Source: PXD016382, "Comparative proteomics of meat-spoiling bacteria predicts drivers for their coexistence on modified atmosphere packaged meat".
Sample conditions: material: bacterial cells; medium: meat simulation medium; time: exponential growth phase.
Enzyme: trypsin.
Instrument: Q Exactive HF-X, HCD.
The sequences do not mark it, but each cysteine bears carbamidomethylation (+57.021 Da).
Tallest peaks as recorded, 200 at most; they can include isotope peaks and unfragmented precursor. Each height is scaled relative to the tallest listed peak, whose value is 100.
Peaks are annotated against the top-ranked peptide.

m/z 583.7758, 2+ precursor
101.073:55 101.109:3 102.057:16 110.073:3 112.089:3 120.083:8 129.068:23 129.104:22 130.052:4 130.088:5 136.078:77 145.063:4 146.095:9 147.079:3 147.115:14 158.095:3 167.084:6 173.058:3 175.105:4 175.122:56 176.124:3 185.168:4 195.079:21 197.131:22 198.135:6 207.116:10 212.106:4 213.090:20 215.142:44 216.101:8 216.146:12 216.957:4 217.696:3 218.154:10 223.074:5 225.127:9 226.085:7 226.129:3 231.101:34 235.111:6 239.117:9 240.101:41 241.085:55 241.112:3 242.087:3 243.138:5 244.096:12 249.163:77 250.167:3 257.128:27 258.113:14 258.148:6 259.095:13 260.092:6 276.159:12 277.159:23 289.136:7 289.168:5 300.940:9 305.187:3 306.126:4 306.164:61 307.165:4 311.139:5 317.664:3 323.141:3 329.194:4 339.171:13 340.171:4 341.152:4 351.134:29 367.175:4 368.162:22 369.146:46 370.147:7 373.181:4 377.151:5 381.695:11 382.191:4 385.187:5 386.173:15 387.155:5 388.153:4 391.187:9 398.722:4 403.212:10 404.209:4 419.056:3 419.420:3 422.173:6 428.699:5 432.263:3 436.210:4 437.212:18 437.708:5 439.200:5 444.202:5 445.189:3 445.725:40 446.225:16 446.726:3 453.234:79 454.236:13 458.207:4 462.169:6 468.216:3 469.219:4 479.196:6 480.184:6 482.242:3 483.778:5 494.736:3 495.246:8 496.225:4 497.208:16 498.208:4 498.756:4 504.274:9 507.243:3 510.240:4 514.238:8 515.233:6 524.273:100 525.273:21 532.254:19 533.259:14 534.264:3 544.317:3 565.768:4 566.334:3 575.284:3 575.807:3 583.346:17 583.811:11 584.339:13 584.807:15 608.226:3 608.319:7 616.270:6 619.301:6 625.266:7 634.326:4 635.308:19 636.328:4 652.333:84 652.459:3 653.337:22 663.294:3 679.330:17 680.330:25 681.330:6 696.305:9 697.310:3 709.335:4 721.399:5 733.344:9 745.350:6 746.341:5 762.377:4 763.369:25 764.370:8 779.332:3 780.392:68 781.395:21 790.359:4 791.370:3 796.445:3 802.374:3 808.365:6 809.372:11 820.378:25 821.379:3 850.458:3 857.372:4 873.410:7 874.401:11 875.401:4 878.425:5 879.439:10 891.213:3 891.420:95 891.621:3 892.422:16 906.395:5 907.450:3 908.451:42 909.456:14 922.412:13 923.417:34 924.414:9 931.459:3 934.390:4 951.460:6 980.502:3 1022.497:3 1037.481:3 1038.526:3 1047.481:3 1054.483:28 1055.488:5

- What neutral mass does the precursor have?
  1165.537 Da, i.e. (m/z − 1.00728) × 2.

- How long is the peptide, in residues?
  It contains 9 residues.

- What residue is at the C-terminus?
  It is arginine (R).

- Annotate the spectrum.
  175.122	y1 +R
306.164	y2 +M
453.234	y3 +F
524.273	y4 +A
652.333	y5 +Q
780.392	y6 +Q
908.451	y7 +Q
259.095	b2 +EE
387.155	b3 +Q
158.095	y1-NH3
289.136	y2-NH3
436.210	y3-NH3
507.243	y4-NH3
635.308	y5-NH3
763.369	y6-NH3
891.420	y7-NH3
241.085	b2-H2O
369.146	b3-H2O
497.208	b4-H2O
625.266	b5-H2O
696.305	b6-H2O
102.057	a1
231.101	a2
240.101	internal-EQ-H2O
257.128	internal-QQ
258.113	internal-EQ
368.162	internal-EQQ-H2O
385.187	internal-QQQ
386.173	internal-EQQ
101.073	Q immonium
112.089	R-NH3 immonium
120.083	F immonium
176.124	y1 13C
242.087	b2-H2O 13C
307.165	y2 13C
370.147	b3-H2O 13C
454.236	y3 13C
498.208	b4-H2O 13C
525.273	y4 13C
653.337	y5 13C
697.310	b6-H2O 13C
764.370	y6-NH3 13C
781.395	y6 13C
909.456	y7 13C

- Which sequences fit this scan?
  EEQQQAFMR
Reliability: confident
Probable second peptide in the scan: IYASNDLDEK, 2+, precursor 584.29. Ions: y1 147.115, y2 276.159, b2 277.159, y3 391.187, y4 504.274, y5 619.301, y6 733.344, y7 820.378, b8 892.422, y9 1054.483